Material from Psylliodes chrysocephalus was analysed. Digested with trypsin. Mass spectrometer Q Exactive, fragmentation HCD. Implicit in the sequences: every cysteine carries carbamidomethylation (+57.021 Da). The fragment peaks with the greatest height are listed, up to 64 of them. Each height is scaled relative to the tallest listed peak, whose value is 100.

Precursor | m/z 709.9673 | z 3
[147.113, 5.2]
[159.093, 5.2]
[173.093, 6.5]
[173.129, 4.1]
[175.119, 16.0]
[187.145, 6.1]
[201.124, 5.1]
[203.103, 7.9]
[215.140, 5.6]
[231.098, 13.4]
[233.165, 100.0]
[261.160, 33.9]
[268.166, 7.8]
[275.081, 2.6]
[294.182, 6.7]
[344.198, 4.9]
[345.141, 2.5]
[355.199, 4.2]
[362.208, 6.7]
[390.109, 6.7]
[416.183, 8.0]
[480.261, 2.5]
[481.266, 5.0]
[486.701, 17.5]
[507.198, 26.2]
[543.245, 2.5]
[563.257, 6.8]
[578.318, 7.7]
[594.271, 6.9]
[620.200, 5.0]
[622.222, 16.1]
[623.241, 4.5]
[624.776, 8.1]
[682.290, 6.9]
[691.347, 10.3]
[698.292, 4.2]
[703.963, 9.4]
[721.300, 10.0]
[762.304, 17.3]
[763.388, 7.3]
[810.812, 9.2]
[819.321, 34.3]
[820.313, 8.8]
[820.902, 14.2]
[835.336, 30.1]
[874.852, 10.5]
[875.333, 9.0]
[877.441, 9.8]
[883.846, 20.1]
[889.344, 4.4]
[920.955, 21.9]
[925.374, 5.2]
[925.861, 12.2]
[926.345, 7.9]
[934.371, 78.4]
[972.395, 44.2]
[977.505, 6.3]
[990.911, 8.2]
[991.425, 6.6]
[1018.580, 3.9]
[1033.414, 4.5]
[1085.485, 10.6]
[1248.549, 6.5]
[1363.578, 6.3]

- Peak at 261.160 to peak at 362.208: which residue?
  They sit 101.048 apart, and that matches threonine (T) (residue mass 101.048).

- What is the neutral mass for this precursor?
  The m/z less the proton mass (1.00728), all multiplied by 3, is 2126.880 Da.

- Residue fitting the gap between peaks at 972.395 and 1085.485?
  The distance between the peaks is 113.090, which fits the residue mass of leucine or isoleucine (L/I), 113.084.

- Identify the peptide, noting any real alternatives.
  FLTENCDYIHNVDCGDR (confidence 0.99)

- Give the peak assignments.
  175.119 (y1+ +R), 507.198 (y4+ +CGD), 622.222 (y5+ +D), 721.300 (y6+ +V), 835.336 (y7+ +N), 972.395 (y8+ +H), 486.701 (y8++), 1085.485 (y9+ +I), 543.245 (y9++), 1248.549 (y10+ +Y), 624.776 (y10++), 1363.578 (y11+ +D), 682.290 (y11++), 762.304 (y12++ +C), 819.321 (y13++ +N), 883.846 (y14++ +E), 934.371 (y15++ +T), 990.911 (y16++ +L), 261.160 (b2+ +FL), 362.208 (b3+ +T), 810.812 (y13-NH3++), 875.333 (y14-NH3++), 925.374 (y15-H2O++), 925.861 (y15-NH3++), 344.198 (b3-H2O+), 233.165 (a2+), 703.963 (precursor-H2O+++), 187.145 (internal LT-CO), 203.103 (internal TE-CO), 215.140 (internal LT), 231.098 (internal TE), 275.081 (internal NC), 345.141 (internal TEN), 390.109 (internal NCD)

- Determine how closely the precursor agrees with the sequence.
  Against the calculated m/z of 709.9668, the error is +0.7 ppm.